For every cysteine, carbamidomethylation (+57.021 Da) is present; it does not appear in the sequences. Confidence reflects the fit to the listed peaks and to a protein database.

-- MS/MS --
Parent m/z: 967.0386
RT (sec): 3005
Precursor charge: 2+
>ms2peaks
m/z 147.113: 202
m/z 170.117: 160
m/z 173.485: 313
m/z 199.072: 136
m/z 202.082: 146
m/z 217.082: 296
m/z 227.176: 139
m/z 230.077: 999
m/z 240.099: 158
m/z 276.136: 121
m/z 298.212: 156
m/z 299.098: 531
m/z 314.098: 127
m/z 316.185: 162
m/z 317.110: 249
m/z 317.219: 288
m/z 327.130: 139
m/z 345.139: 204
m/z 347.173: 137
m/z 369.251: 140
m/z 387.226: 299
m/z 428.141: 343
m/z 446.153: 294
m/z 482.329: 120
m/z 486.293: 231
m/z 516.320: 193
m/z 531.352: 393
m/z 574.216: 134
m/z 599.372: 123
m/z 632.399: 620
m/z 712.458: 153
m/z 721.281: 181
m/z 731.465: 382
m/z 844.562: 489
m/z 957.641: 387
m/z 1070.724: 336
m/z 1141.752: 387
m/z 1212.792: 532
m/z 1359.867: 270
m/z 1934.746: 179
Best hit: NDSEQFAALLLVTK[+86.0368]AVK - 90%
PTMs: hydroxyisobutyrylation on K14; Molecular formula: C87H145N21O28; Calculated monoisotopic mass: 1932.0568 Da; Error: +3.0 ppm; Intensity explained: 86%; Backbone bonds with an ion: 14 of 16; Organism: Mus musculus
Peak annotations:
230.077  b2
632.399  y5
1212.792  y11
299.098  b3-H2O
844.562  y7
531.352  y4
1141.752  y10
957.641  y8
731.465  y6
428.141  b4-H2O
1070.724  y9
387.226  int. TK[+86.0368]A
217.082  int. SE
446.153  b4
317.219  y3
1359.867  y12
317.110  b3
486.293  int. VTK[+86.0368]A
345.139  int. SEQ
147.113  y1
721.281  b6
316.185  int. TK[+86.0368]
298.212  int. ALL
202.082  a2
369.251  int. AALL
327.130  int. SEQ-H2O
227.176  int. LL
347.173  int. QFA
199.072  int. SE-H2O
574.216  b5
276.136  int. QF

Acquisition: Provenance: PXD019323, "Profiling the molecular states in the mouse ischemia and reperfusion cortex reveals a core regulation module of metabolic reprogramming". Source species: Mus musculus. The enzyme used for digestion was trypsin. Instrument used: Q Exactive Plus. Fragmentation used: HCD.